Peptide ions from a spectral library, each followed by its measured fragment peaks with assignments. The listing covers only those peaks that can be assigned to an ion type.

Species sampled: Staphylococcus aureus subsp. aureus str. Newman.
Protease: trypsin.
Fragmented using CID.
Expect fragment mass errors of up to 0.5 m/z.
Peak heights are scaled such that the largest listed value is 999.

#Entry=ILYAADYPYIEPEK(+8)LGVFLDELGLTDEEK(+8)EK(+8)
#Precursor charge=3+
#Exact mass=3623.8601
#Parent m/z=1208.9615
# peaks
1490.2 (999) "y25(2+)"
1157.5 (757) "y20(2+)"
1583.3 (618) "y27(2+)"
1618.8 (236) "y28(2+)"
1064.7 (204) "y9"
1422.7 (129) "y12 13C"
1065.7 (127) "y9 13C"
1421.8 (118) "y12"
1359.8 (96) "y23(2+)"
810.5 (90) "b7"
1682.1 (85) "y14"
1312.7 (78) "b11"
1313.8 (75) "b11 13C"
793.6 (73) "y6"
1683.0 (67) "y14 13C"
976.4 (64) "y17(2+)"
647.4 (56) "b6"
END
ID confidence: 99%

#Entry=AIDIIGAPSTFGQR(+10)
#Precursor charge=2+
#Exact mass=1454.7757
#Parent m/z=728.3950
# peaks
802.5 (999) "y7"
930.6 (784) "y9"
654.5 (430) "b7"
1043.6 (215) "y10"
873.6 (188) "y8"
413.3 (176) "b4"
526.4 (158) "b5"
719.1 (126) "prec-H2O(2+)"
300.1 (81) "b3"
626.5 (74) "a7"
385.3 (69) "a4"
583.4 (51) "b6"
498.5 (44) "a5"
517.4 (29) "y4"
618.5 (22) "y5"
555.4 (21) "a6"
370.3 (19) "y3"
655.4 (17) "b7 13C"
END
ID confidence: 99%